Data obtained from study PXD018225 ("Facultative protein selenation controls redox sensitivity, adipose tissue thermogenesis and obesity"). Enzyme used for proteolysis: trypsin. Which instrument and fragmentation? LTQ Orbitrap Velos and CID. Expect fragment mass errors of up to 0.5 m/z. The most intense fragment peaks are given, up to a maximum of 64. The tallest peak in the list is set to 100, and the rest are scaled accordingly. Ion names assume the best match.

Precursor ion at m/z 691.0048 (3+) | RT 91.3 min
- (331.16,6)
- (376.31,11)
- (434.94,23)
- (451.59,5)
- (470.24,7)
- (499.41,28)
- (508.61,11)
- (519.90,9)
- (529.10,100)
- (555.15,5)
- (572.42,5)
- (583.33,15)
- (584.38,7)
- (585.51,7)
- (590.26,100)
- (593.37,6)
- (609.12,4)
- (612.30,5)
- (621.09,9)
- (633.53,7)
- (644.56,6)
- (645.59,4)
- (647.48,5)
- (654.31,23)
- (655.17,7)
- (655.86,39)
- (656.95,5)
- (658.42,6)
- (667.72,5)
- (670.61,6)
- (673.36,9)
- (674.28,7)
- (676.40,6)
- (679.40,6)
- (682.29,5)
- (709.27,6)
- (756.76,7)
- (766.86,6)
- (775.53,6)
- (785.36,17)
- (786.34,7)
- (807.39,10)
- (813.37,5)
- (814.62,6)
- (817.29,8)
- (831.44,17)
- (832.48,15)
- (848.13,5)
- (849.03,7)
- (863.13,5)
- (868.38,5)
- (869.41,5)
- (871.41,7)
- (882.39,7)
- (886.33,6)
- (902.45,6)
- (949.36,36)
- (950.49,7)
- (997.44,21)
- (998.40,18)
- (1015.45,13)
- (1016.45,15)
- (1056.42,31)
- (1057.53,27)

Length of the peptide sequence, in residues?
20 residues in total.

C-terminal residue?
Arginine, symbol R.

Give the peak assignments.
| m/z | ion |
|---|---|
| 331.16 | y3 |
| 470.24 | b4 |
| 519.90 | y11-H2O(2+) |
| 529.10 | y11(2+) |
| 572.42 | y5 |
| 583.33 | b5 |
| 584.38 | b5 M+1 |
| 593.37 | y12(2+) |
| 621.09 | b12(2+) |
| 654.31 | b6 |
| 655.17 | b6 M+1 |
| 785.36 | b7 |
| 786.34 | b7 M+1 |
| 813.37 | y8-H2O |
| 831.44 | y8 |
| 868.38 | b8-H2O |
| 886.33 | b8 |
| 902.45 | y9 |
| 949.36 | b19(2+) |
| 997.44 | b9-H2O |
| 1015.45 | b9 |
| 1056.42 | y11 |

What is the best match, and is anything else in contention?
1. C(nem)IGAIAMTEPGAGSDLQGVR [0.99]